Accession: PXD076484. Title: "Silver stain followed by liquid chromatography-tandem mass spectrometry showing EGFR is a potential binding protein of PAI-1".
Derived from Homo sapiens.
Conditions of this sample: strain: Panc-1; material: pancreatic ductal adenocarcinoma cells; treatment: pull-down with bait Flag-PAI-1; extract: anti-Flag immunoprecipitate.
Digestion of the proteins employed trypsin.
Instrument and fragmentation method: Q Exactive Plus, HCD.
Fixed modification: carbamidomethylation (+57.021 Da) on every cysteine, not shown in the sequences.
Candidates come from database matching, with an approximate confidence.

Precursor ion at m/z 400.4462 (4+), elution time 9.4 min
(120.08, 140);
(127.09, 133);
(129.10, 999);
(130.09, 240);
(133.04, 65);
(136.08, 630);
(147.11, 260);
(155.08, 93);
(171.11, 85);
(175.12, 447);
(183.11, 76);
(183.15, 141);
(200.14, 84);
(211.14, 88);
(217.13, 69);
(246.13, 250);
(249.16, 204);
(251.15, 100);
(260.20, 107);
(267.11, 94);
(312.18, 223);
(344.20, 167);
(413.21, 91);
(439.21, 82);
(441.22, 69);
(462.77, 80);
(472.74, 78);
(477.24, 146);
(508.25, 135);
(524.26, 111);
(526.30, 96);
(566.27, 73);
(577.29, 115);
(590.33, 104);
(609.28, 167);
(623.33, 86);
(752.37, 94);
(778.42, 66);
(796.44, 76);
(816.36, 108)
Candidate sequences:
1. LGGGPSDAKEVM(ox)EHR (confidence 0.99)
Formula: C65H107N21O24S; Share of listed intensity explained: 26%; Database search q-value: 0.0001
Peaks accounted for: 175.12 is y1, 312.18 is y2, 441.22 is y3, 816.36 is y6, 472.74 is y7^2, 508.25 is y8^2, 609.28 is y10^2, 171.11 is b2, 623.33 is y5-CH4SO, 752.37 is y6-CH4SO, 577.29 is y10-CH4SO^2, 200.14 is a3